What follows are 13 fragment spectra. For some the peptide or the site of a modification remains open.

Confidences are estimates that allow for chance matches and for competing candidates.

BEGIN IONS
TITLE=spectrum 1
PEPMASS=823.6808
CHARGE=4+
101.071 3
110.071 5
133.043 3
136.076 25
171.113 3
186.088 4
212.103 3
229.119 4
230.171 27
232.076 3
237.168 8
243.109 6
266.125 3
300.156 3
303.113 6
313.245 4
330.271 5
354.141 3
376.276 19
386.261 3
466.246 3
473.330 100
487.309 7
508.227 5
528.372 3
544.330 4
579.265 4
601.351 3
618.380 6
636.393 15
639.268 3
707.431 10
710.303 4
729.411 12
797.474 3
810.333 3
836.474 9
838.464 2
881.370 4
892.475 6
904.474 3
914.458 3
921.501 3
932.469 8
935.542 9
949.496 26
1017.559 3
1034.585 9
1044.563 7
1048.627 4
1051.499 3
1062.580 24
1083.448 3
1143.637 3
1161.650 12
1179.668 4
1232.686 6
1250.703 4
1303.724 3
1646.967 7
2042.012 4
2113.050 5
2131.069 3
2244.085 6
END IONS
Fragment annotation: 376.276 y1, 473.330 y2, 237.168 y2++, 636.393 y3, 707.431 y4, 836.474 y5, 935.542 y6, 1048.627 y7, 1179.668 y8, 1250.703 y9, 2131.069 y19, 487.309 b2, 544.330 b3, 601.351 b4, 729.411 b5, 892.475 b6, 949.496 b7, 1062.580 b8, 1161.650 b9, 1232.686 b10, 1303.724 b11, 2042.012 b19, 2113.050 b20, 2244.085 b21, 618.380 y3-H2O, 932.469 b7-NH3, 466.246 b7-H2O++, 1044.563 b8-H2O, 1143.637 b9-H2O, 330.271 a1, 921.501 a7, 1034.585 a8, 171.113 internal GL, 186.088 internal GQ, 229.119 internal VE, 232.076 internal AC(+57.02), 243.109 internal GGQ, 266.125 internal GHA, 300.156 internal VEA, 303.113 internal AAC(+57.02), 101.071 immonium Q, 110.071 immonium H, 133.043 immonium C(cam), 136.076 immonium Y, 230.171 cleaved tag
Peptide matches:
- K(+229.16)EGGQYGLVAAC(+57.02)AAGGQGHAMIVEAYPK(+229.16): fairly high

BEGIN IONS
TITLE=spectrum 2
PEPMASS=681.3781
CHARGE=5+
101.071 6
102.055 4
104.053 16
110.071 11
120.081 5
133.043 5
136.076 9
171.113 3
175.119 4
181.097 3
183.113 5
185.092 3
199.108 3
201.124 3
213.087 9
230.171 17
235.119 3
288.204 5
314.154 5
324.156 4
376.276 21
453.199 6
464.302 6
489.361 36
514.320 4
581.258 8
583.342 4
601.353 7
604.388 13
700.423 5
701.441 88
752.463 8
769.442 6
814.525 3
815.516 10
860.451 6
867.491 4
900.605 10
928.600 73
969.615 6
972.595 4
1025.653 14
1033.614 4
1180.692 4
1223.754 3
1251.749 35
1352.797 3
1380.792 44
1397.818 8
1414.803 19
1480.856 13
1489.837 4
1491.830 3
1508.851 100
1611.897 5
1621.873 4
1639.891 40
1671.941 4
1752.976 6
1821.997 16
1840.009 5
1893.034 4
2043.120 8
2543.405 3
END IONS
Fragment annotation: 175.119 y1, 752.463 y4, 867.491 y5, 1180.692 y8, 1414.803 y10, 1671.941 y13, 2543.405 y21, 514.320 b3, 601.353 b4, 700.423 b5, 860.451 b6, 583.342 b4-H2O, 101.071 immonium Q, 110.071 immonium H, 133.043 immonium C(cam), 136.076 immonium Y, 230.171 cleaved tag
Peptide matches:
- (+229.16)-NVASVC(+57.02)LQIGYPTVASVPHSIIN(+0.98)GYK(+229.16)R: fairly high

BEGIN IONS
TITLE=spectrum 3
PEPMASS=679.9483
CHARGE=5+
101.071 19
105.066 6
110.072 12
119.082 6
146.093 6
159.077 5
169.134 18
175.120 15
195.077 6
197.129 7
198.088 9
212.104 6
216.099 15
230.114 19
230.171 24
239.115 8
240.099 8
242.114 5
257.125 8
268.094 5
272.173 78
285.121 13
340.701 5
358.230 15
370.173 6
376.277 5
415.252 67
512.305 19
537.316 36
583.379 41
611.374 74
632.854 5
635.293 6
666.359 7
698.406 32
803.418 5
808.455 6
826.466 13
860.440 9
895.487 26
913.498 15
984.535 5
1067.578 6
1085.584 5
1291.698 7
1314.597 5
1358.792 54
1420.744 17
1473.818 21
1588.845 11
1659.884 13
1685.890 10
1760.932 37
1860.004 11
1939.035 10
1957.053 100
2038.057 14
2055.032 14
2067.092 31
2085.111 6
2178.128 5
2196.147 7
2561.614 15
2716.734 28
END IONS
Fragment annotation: 175.120 y1, 272.173 y2, 635.293 y5, 2055.032 y16, 358.230 b1, 415.252 b2, 512.305 b3, 611.374 b4, 698.406 b5, 826.466 b6, 913.498 b7, 984.535 b8, 1085.584 b9, 537.316 y5-H3PO4, 666.359 y6-H3PO4, 803.418 y7-H3PO4, 860.440 y8-H3PO4, 1473.818 y11-H3PO4, 1588.845 y12-H3PO4, 1659.884 y13-H3PO4, 1760.932 y14-H3PO4, 1860.004 y15-H3PO4, 1957.053 y16-H3PO4, 2085.111 y17-H3PO4, 808.455 b6-H2O, 895.487 b7-H2O, 1067.578 b9-H2O, 1420.744 b12-H2O, 583.379 a4, 159.077 internal SA, 169.134 internal PV-CO, 197.129 internal PV, 198.088 internal SQ-H2O, 212.104 internal TQ-H2O, 216.099 internal SQ, 230.114 internal TQ, 257.125 internal QQ, 101.071 immonium Q, 110.072 immonium H, 230.171 cleaved tag
Peptide matches:
- (+229.16)-QGPVSQSATQQPVTADK(+229.16)QQGHEPVS(+79.97)PR: fairly high

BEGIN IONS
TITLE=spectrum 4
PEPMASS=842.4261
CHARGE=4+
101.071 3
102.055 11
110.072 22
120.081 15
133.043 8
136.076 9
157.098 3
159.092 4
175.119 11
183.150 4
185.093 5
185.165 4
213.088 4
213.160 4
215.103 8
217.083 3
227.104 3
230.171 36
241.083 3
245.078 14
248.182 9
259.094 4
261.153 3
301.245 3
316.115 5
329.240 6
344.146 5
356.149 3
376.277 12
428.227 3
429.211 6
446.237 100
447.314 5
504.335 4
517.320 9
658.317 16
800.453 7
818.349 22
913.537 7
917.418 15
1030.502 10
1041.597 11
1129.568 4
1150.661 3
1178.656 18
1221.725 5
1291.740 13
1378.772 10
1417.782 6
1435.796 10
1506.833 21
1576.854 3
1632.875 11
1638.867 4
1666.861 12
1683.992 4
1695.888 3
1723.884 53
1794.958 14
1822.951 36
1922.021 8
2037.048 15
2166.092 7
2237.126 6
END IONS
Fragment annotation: 175.119 y1, 446.237 y4, 658.317 y6, 818.349 y7, 917.418 y8, 1030.502 y9, 1129.568 y10, 329.240 b1, 517.320 b3, 800.453 b5, 913.537 b6, 1041.597 b7, 1178.656 b8, 1291.740 b9, 1378.772 b10, 1435.796 b11, 1506.833 b12, 1666.861 b13, 1723.884 b14, 1822.951 b15, 1922.021 b16, 2037.048 b17, 2166.092 b18, 2237.126 b19, 428.227 y4-H2O, 429.211 y4-NH3, 1417.782 b11-H2O, 301.245 a1, 1150.661 a8, 1638.867 a13, 1695.888 a14, 1794.958 a15, 157.098 internal GV, 185.093 internal PS, 185.165 internal VL-CO, 213.088 internal PD, 213.160 internal VL, 215.103 internal VD, 217.083 internal DE-CO, 245.078 internal DE, 316.115 internal DEA, 344.146 internal VDE, 101.071 immonium Q, 102.055 immonium E, 110.072 immonium H, 133.043 immonium C(cam), 159.092 immonium W, 230.171 cleaved tag
Peptide matches:
- (+229.16)-VSTPWLQHLSGAC(+57.02)GVVDEAVLVC(+57.02)PDPSSR at M+1: high

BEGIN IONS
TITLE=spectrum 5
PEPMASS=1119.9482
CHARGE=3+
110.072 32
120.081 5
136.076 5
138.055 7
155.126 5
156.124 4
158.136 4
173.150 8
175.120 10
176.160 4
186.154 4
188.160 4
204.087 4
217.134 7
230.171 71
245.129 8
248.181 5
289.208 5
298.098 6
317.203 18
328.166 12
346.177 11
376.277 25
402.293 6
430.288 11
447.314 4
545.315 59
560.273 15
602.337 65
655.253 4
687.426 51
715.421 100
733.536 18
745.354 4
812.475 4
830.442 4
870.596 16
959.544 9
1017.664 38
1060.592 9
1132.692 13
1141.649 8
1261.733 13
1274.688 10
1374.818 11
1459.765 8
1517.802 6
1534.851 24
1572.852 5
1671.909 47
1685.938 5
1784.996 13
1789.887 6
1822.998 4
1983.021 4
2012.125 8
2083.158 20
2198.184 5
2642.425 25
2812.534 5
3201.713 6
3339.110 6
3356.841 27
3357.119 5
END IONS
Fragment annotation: 376.277 y1, 733.536 y2, 870.596 y3, 1017.664 y4, 1132.692 y5, 1261.733 y6, 1374.818 y7, 1534.851 y8, 1671.909 y9, 1784.996 y10, 2012.125 y13, 2083.158 y14, 2198.184 y15, 2642.425 y19, 2812.534 y21, 317.203 b1, 430.288 b2, 545.315 b3, 602.337 b4, 715.421 b5, 812.475 b6, 959.544 b7, 1060.592 b8, 1274.688 b10, 1459.765 b13, 1572.852 b14, 1685.938 b15, 1822.998 b16, 1983.021 b17, 1141.649 b9-H2O, 289.208 a1, 402.293 a2, 687.426 a5, 3356.841 p, 217.134 internal PF-CO, 245.129 internal PF, 298.098 internal HC(+57.02), 328.166 internal PFT-H2O, 346.177 internal PFT, 560.273 internal PFTVD, 110.072 immonium H, 120.081 immonium F, 230.171 cleaved tag
Peptide matches:
- (+229.16)-SLDGIPFTVDAGGLIHC(+57.02)IEDFHK(+229.16)K(+229.16) at M+1: high

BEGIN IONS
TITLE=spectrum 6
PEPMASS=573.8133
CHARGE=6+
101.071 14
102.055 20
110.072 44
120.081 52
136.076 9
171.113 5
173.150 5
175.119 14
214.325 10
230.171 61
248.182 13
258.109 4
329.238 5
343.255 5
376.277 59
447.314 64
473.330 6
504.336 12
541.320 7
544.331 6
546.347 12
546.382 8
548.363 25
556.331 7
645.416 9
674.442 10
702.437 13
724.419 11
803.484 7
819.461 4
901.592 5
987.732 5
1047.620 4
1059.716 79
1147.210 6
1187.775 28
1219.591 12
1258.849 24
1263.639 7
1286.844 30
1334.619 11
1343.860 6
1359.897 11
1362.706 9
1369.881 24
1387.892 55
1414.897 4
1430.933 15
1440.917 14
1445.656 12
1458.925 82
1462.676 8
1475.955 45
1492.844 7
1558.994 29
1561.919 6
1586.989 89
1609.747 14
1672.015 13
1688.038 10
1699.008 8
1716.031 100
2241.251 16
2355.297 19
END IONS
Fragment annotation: 376.277 y1, 447.314 y2, 548.363 y3, 645.416 y4, 702.437 y5, 1219.591 y9, 1334.619 y10, 1462.676 y11, 1609.747 y12, 1059.716 b3, 1187.775 b4, 1286.844 b5, 1387.892 b6, 1458.925 b7, 1586.989 b8, 1716.031 b9, 1445.656 y11-NH3, 1369.881 b6-H2O, 1440.917 b7-H2O, 1699.008 b9-NH3, 1258.849 a5, 1359.897 a6, 1430.933 a7, 1558.994 a8, 1688.038 a9, 258.109 internal QE, 101.071 immonium Q, 102.055 immonium E, 110.072 immonium H, 120.081 immonium F, 230.171 cleaved tag
Peptide matches:
- (+229.16)-K(+229.16)K(+229.16)DQVTAQEIFQDNHEDGPTAK(+229.16) plus a sodium ion in place of a proton (+21.982 Da), site not determined: fairly high

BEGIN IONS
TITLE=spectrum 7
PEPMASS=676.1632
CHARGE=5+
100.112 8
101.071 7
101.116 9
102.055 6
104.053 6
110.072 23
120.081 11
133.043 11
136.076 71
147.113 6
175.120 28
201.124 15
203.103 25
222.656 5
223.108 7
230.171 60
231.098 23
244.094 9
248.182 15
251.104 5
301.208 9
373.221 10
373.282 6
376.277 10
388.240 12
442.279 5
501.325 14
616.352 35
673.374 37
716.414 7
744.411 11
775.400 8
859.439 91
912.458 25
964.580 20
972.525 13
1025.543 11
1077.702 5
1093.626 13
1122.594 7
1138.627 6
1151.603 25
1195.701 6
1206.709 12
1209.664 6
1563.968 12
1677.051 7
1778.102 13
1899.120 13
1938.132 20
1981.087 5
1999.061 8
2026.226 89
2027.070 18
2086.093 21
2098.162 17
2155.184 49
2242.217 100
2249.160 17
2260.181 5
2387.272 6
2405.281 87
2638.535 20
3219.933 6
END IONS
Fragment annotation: 175.120 y1, 373.221 y3, 964.580 y6, 1093.626 y7, 1206.709 y8, 1563.968 y9, 1677.051 y10, 1778.102 y11, 1938.132 y12, 2098.162 y13, 2155.184 y14, 2242.217 y15, 2405.281 y16, 301.208 b1, 388.240 b2, 501.325 b3, 616.352 b4, 673.374 b5, 744.411 b6, 859.439 b7, 972.525 b8, 2387.272 y16-H2O, 716.414 a6, 201.124 internal SL, 223.108 internal YS-CO, 244.094 internal N(+0.98)GA, 251.104 internal YS, 102.055 immonium E, 133.043 immonium C(cam), 136.076 immonium Y, 230.171 cleaved tag
Peptide matches:
- (+229.16)-ASLN(+0.98)GADIYSGC(+57.02)C(+57.02)TLK(+229.16)IEYAK(+229.16)PTR: high

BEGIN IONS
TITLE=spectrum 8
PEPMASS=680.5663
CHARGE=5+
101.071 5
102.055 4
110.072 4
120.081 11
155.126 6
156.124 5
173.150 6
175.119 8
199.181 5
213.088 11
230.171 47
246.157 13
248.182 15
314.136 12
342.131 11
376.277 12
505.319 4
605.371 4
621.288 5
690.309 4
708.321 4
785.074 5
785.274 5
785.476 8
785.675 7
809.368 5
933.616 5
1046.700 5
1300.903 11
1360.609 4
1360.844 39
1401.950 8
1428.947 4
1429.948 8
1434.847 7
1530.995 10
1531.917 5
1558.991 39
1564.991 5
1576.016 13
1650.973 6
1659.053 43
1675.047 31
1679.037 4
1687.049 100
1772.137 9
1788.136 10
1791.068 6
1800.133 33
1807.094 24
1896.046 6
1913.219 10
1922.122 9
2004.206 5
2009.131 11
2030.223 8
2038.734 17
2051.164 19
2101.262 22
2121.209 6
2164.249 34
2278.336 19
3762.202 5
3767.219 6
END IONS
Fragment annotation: 175.119 y1, 1675.047 y11, 1788.136 y12, 2004.206 y14, 2101.262 y15, 621.288 b4, 708.321 b5, 809.368 b6, 690.309 b5-H2O, 102.055 immonium E, 120.081 immonium F, 230.171 cleaved tag
Peptide matches:
- (+229.16)-SC(+57.02)GSSTPDEFPTDIPGTK(+229.16)GNFK(+229.16)LVR at M+1: fairly high

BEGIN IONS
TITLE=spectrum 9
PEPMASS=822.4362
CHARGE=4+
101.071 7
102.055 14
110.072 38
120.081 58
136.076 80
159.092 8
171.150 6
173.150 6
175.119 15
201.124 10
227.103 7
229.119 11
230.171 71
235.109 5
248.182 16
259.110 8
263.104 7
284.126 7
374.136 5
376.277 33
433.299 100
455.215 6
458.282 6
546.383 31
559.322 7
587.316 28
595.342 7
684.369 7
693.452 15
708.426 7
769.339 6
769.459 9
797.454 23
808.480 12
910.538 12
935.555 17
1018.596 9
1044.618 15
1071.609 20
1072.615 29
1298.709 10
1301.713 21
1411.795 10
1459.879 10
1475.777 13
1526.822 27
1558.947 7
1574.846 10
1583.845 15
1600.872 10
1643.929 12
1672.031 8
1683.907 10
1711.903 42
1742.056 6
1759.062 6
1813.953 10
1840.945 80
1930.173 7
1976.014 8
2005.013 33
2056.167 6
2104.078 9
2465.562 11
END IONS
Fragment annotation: 376.277 y1, 433.299 y2, 546.383 y3, 693.452 y4, 808.480 y5, 1574.846 y11, 458.282 b2, 595.342 b3, 708.426 b4, 935.555 b6, 1072.615 b7, 1298.709 b9, 1411.795 b10, 1526.822 b11, 1583.845 b12, 1711.903 b13, 1840.945 b14, 1044.618 a7, 1683.907 a13, 201.124 internal LD-CO, 227.103 internal PE, 229.119 internal LD, 235.109 internal FD-CO, 263.104 internal FD, 455.215 internal PELD, 101.071 immonium Q, 102.055 immonium E, 110.072 immonium H, 120.081 immonium F, 136.076 immonium Y, 230.171 cleaved tag
Peptide matches:
- (+229.16)-VEHINLHPELDGQEYVVEFDFLGK(+229.16) at M+1: high

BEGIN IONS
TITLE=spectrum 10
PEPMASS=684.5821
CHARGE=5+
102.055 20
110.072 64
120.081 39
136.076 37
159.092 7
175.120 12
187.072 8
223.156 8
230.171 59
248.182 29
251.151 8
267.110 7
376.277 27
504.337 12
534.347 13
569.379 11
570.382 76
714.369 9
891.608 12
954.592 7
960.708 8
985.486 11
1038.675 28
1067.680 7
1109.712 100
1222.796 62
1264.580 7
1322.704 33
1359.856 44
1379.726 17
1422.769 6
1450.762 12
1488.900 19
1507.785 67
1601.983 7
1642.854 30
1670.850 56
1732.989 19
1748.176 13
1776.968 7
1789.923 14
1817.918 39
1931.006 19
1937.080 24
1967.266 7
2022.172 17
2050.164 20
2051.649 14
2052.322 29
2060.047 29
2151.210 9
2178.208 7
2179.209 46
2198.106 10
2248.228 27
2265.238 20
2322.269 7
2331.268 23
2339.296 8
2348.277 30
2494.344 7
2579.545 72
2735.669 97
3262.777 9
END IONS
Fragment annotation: 376.277 y1, 534.347 y3, 891.608 y4, 1038.675 y5, 1109.712 y6, 1222.796 y7, 1359.856 y8, 1488.900 y9, 1601.983 y10, 1322.704 b7, 1379.726 b8, 1450.762 b9, 1507.785 b10, 1670.850 b11, 1817.918 b12, 1931.006 b13, 2060.047 b14, 2022.172 y14-H2O, 1422.769 a9, 1642.854 a11, 1789.923 a12, 223.156 internal HL-CO, 251.151 internal HL, 267.110 internal EH, 102.055 immonium E, 110.072 immonium H, 120.081 immonium F, 136.076 immonium Y, 230.171 cleaved tag
Peptide matches:
- (+229.16)-FETEK(+229.16)NN(+0.98)GAGYFLEHLAFK(+229.16)GTK(+229.16): fairly high
- (+229.16)-FETEK(+229.16)N(+0.98)NGAGYFLEHLAFK(+229.16)GTK(+229.16): very low

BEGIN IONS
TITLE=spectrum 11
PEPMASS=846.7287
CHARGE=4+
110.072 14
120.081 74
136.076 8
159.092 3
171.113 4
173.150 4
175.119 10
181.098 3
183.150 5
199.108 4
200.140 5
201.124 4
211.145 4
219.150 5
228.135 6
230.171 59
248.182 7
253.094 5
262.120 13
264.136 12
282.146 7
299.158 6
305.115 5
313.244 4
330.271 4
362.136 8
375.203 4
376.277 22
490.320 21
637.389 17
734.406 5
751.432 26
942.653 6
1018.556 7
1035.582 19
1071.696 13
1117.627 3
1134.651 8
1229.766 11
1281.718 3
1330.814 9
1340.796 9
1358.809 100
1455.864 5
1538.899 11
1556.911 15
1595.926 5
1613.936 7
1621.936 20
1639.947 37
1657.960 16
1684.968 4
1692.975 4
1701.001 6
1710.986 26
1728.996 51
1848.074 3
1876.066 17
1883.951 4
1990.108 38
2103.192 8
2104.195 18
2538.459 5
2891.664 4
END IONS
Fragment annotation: 376.277 y1, 490.320 y2, 637.389 y3, 751.432 y4, 1035.582 y7, 1134.651 y8, 1281.718 y9, 942.653 b4, 1071.696 b5, 1229.766 b7, 1358.809 b8, 1455.864 b9, 1556.911 b10, 1657.960 b11, 1728.996 b12, 1876.066 b13, 1990.108 b14, 2103.192 b15, 734.406 y4-NH3, 1018.556 y7-NH3, 1117.627 y8-NH3, 1340.796 b8-H2O, 1538.899 b10-H2O, 1639.947 b11-H2O, 1710.986 b12-H2O, 330.271 a1, 1330.814 a8, 1701.001 a12, 1848.074 a13, 171.113 internal PT-CO, 181.098 internal PT-H2O, 199.108 internal PT, 200.140 internal NL-CO, 228.135 internal NL, 262.120 internal FN, 375.203 internal FNL, 120.081 immonium F, 230.171 cleaved tag, 2104.195 b15 isotope
Peptide matches:
- K(+229.16)QK(+229.16)VEGTEPTTAFNLFVGNLNFNK(+229.16): high

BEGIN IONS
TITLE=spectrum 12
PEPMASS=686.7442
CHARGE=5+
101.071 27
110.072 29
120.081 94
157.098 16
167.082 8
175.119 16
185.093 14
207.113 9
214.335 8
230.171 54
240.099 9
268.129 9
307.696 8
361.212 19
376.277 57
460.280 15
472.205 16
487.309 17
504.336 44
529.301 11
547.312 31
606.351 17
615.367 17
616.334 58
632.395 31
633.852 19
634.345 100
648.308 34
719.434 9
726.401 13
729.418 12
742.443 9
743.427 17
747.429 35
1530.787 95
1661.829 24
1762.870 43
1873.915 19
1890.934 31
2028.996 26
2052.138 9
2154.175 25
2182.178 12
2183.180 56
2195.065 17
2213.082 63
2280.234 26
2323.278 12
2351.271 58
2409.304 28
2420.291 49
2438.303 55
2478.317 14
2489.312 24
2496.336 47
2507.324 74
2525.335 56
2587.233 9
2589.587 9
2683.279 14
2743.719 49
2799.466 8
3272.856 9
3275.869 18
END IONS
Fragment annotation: 175.119 y1, 648.308 y6, 1530.787 y12, 1661.829 y13, 1762.870 y14, 1890.934 y15, 2683.279 y23, 361.212 b1, 460.280 b2, 547.312 b3, 634.345 b4, 747.429 b5, 1873.915 y15-NH3, 2195.065 y18-NH3, 529.301 b3-H2O, 616.334 b4-H2O, 729.418 b5-H2O, 606.351 a4, 719.434 a5, 472.205 internal PSTAD, 101.071 immonium Q, 110.072 immonium H, 230.171 cleaved tag
Peptide matches:
- (+229.16)-MVSSLPSTADPSHQTMPANK(+229.16)QN(+0.98)GSSNQR: medium
- (+229.16)-MVSSLPSTADPSHQTMPAN(+0.98)K(+229.16)QNGSSNQR: very low

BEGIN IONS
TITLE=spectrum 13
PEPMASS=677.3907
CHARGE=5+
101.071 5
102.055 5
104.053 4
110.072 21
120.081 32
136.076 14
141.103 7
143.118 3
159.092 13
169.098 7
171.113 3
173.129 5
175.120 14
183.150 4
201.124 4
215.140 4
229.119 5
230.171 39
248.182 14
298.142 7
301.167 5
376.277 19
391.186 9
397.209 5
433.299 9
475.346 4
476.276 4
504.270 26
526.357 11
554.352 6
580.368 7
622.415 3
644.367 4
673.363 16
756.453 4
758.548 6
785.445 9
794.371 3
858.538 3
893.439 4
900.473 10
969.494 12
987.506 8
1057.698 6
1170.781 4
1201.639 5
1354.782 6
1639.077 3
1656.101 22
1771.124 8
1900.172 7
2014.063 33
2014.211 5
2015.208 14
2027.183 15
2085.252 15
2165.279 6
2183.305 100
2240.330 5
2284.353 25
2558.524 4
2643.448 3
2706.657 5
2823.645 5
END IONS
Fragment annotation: no assignments
Peptide matches: unidentified

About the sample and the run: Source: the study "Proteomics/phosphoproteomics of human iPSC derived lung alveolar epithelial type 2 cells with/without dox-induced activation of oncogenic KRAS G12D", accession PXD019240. The analysed material came from Homo sapiens. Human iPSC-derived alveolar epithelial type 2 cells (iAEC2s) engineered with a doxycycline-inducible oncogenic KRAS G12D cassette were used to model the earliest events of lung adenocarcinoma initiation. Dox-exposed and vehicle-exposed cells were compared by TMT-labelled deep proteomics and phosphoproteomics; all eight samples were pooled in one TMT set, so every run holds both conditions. The digestion used trypsin. The mass spectrometer used for acquisition was Q Exactive HF-X. Peaks come from MaxQuant's processed lists, in which most multiply charged fragments are given as 1+.